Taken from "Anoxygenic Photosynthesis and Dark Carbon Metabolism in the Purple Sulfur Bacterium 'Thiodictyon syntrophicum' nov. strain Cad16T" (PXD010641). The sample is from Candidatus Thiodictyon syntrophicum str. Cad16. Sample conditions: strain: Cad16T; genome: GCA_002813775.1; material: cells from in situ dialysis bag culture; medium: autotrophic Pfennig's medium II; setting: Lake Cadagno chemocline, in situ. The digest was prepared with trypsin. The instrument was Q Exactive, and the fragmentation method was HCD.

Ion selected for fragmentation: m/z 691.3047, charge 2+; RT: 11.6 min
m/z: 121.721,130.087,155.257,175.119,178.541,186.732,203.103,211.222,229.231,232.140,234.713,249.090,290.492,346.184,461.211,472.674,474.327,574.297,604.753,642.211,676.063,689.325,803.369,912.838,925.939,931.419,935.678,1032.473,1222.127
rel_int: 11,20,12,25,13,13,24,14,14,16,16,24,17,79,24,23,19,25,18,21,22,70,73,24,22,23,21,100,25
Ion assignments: y1 at 175.119 | b2 at 203.103 | y2 at 232.140 | internal TM(ox) at 249.090 | y3 at 346.184 | y4 at 461.211 | y5 at 574.297 | y6 at 689.325 | y7 at 803.369 | y8 at 931.419 | y9 at 1032.473
Top candidate: TTM(ox)TQNDLDNGR
Confidence: very high
Theoretical neutral mass: 1380.5940 Da | From protein: Phage tail protein (THSYN_15330, A0A2K8U9E4) | Residues: 590-601 | Protein's organism: Candidatus Thiodictyon | Observed mass: 1380.595 Da